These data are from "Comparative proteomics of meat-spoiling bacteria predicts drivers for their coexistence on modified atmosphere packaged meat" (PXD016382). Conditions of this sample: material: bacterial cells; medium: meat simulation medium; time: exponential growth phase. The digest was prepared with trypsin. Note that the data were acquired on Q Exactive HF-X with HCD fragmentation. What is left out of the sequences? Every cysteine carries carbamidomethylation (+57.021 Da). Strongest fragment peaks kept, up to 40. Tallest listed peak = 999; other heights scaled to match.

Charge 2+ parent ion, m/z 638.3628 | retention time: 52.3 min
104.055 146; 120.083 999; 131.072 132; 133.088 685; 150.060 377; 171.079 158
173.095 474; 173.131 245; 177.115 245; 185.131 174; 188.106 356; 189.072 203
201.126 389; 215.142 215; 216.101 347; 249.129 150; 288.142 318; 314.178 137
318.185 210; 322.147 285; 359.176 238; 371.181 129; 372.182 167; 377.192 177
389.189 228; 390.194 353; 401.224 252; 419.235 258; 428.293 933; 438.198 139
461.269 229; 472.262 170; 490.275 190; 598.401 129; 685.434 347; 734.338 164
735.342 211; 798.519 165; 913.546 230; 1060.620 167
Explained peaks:
ion	m/z
F immonium	120.083
a2+	188.106
b2+	216.101
y4+	428.293
y6+	598.401
y7+	685.434
y8+	798.519
y9+	913.546
y10+	1060.620
Peptide candidates: {"NTFDLSAVPAIK": "secure"}
Chemical formula: C58H94N14O18
Calculated monoisotopic mass: 1274.6871 Da
Error: +18.8 ppm
Explained intensity: 33%
Neutral mass: 1274.711 Da
Order not shown by the fragments: N1-T2, A7-V8, P9-K12